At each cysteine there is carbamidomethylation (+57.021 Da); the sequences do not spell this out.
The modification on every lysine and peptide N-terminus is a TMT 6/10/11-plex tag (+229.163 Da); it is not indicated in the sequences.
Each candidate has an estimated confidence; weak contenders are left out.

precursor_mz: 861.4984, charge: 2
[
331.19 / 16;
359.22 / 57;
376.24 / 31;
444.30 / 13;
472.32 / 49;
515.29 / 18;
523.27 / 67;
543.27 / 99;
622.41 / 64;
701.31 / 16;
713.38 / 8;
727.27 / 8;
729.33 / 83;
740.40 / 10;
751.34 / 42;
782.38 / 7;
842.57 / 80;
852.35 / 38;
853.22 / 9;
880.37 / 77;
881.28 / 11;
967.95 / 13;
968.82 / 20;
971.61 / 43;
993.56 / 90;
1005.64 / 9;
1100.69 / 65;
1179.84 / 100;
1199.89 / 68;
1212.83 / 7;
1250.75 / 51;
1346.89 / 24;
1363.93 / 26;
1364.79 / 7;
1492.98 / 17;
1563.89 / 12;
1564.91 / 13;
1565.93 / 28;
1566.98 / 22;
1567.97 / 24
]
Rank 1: ELAWIEEVFK (near certain, 99%)
Modified residues: only the fixed ones | Calculated monoisotopic mass: 1720.9806 Da | Error: +1.0 ppm | Explained intensity: 86% | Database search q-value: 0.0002 | Source protein: leucine--tRNA ligase (PAPYR_1880, A0ABQ8URH5)
Fragment assignments: 1179.84: y7, 543.27: b3, 993.56: y6, 729.33: b4, 842.57: b5, 880.37: y5, 1199.89: b8, 523.27: y2, 1100.69: b7, 622.41: y3, 359.22: b1, 1250.75: y8, 472.32: b2, 971.61: b6, 751.34: y4, 852.35: precursor-H2O²⁺, 376.24: y1, 1363.93: y9, 1346.89: b9 or y9-NH3, 515.29: a3, 701.31: a4, 331.19: a1, 444.30: a2, 881.28: y5 iso1, 1364.79: y9 iso1

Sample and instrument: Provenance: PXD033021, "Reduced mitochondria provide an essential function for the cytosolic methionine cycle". Species: Paratrimastix pyriformis. Differential centrifugation fractions (9 pellets plus cytosol); SP3 trypsin digestion; TMT10plex labelling; pooled and high-pH reversed-phase fractionated into 8 fractions; nanoLC on 50 cm EASY-Spray column, Orbitrap Fusion SPS-MS3. Recorded for this sample: material: cells; tmt channels: differential centrifugation subcellular fractions (LOPIT). Protease: trypsin. MS/MS on Orbitrap Fusion, fragmentation by CID. Low-resolution MS/MS; allow 0.5 m/z on fragment masses.